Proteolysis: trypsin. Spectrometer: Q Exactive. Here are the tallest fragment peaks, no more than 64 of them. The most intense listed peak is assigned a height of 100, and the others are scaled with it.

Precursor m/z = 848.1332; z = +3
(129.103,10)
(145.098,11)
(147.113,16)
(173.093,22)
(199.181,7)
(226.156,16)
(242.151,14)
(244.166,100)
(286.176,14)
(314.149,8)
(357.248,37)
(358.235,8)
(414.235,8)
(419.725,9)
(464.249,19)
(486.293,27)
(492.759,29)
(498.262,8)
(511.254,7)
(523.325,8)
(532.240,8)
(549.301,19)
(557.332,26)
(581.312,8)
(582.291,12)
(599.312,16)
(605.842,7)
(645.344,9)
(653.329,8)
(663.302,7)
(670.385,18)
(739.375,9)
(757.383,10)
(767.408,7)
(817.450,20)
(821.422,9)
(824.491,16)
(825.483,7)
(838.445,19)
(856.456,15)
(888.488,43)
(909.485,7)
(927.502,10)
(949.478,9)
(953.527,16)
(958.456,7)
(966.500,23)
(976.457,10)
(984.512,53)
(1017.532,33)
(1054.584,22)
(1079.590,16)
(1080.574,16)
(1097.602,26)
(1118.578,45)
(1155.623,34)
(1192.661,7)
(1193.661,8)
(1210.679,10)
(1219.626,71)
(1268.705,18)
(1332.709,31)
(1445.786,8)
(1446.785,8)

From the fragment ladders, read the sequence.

At charge 3+, a precursor m/z of 848.1332 gives a neutral mass of 2541.378 Da.

In the y series, reading runs from the C-terminus and begins at water plus a proton (19.018):
y1 147.113: +128.095 = K
y2 244.166: +97.053 = P
y3 357.248: +113.082 = L/I
y4 486.293: +129.045 = E
y5 557.332: +71.039 = A
y7 817.450: +260.118 = perhaps L/I + M(+15.99), or P + Y (order unknown)
y8 888.488: +71.038 = A
y9 1017.532: +129.044 = E
y10 1118.578: +101.046 = T
y11 1219.626: +101.048 = T
y12 1332.709: +113.083 = L/I
y13 1445.786: +113.077 = L/I
The whole peptide (MH+) lies 1096.60 above the last y ion, matching an unread stretch

b series, N-terminal residue first, counted from a proton (1.007):
b2 173.093: +172.086 = perhaps A + T (order unknown)
b3 286.176: +113.083 = L/I
b4 414.235: +128.059 = Q
b6 599.312: +185.077 = perhaps A + N, or G + Q (order unknown)
b8 757.383: +158.071 = perhaps A + S, or G + T (order unknown)
b9 856.456: +99.073 = V
b 984.512: +128.056 = perhaps Q, or A + G (order unknown)
b 1097.602: +113.090 = L/I
b 1210.679: +113.077 = L/I

Putting the steps together: [172.086 Da]LQ[185.077 Da][158.071 Da]V[128.056 Da]LLLTTEA[260.118 Da]AELPK. This is not a full sequence. I and L are not distinguished.

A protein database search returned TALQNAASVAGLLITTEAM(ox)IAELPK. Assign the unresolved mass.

The gap of 172.086 is TA, calculated 172.085.
The gap of 185.077 is NA, calculated 185.080.
The gap of 158.071 is AS, calculated 158.069.
The gap of 128.056 is AG, calculated 128.059.
The gap of 260.118 is M(ox)I, calculated 260.119.
The whole peptide comes to 2541.372 Da, against 2541.378 measured.

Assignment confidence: near certain
Ions assigned: 129.103 = y1-H2O; 145.098 = a2; 147.113 = y1; 173.093 = b2; 226.156 = y2-H2O; 242.151 = internal LQ; 244.166 = y2; 286.176 = b3; 314.149 = internal QNA; 357.248 = y3; 414.235 = b4; 486.293 = y4; 511.254 = b5-NH3; 557.332 = y5; 581.312 = b6-H2O; 582.291 = b6-NH3; 599.312 = b6; 653.329 = b7-NH3; 739.375 = b8-H2O; 757.383 = b8; 817.450 = y7; 824.491 = y8-CH4SO; 838.445 = b9-H2O; 856.456 = b9; 888.488 = y8; 909.485 = b10-H2O; 953.527 = y9-CH4SO; 966.500 = b11-H2O; 984.512 = b11; 1017.532 = y9; 1054.584 = y10-CH4SO; 1079.590 = b12-H2O; 1080.574 = b12-NH3; 1097.602 = b12; 1118.578 = y10; 1155.623 = y11-CH4SO; 1192.661 = b13-H2O; 1193.661 = b13-NH3; 1210.679 = b13; 1219.626 = y11; 1268.705 = y12-CH4SO; 1332.709 = y12; 1445.786 = y13; 1446.785 = y13 iso1